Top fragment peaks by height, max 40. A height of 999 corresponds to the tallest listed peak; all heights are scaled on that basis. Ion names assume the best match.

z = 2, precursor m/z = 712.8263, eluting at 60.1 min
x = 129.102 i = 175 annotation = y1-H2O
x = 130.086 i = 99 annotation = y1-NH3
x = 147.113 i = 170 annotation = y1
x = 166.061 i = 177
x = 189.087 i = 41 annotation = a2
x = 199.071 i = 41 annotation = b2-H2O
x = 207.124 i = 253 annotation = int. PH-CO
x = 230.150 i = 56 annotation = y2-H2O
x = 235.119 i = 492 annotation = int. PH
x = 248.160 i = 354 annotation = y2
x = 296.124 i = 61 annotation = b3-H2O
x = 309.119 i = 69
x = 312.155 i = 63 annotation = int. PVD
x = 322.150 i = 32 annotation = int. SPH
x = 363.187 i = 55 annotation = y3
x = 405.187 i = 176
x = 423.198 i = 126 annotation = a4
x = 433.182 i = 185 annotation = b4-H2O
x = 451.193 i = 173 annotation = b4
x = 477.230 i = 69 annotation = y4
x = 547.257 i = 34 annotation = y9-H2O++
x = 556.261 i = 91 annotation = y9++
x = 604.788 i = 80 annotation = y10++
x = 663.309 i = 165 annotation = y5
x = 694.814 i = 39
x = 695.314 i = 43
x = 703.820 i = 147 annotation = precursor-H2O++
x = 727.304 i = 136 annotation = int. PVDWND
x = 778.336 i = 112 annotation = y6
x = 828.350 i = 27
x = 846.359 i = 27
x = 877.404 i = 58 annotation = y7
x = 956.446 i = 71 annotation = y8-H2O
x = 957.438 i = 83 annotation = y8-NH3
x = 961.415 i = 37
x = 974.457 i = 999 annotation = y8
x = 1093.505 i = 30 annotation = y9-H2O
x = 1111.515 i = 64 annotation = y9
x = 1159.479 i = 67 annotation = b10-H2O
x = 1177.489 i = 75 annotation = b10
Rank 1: ESPHPVDWNDTK
ID confidence: 99%
Molecular formula: C62H89N17O22
Theoretical neutral mass: 1423.6368 Da
Error: +0.9 ppm
Share of listed intensity explained: 89%
Bonds covered: 10 of 11
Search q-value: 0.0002
From protein: ATP-dependent DNA/RNA helicase DHX36 (DHX36, Q9H2U1)
Residues: 962-973
Organism: Homo sapiens
Order taken from the database: E1-S2

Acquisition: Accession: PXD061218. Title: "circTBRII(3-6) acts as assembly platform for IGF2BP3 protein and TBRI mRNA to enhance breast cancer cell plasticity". The sample was prepared from Homo sapiens. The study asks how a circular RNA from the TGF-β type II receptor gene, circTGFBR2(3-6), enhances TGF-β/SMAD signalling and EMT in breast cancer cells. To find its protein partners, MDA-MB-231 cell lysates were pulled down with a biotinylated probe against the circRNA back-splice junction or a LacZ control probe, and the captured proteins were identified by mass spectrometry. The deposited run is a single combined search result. Cleavage enzyme: trypsin. The measurements used Orbitrap Exploris 480 as the mass spectrometer and HCD for fragmentation.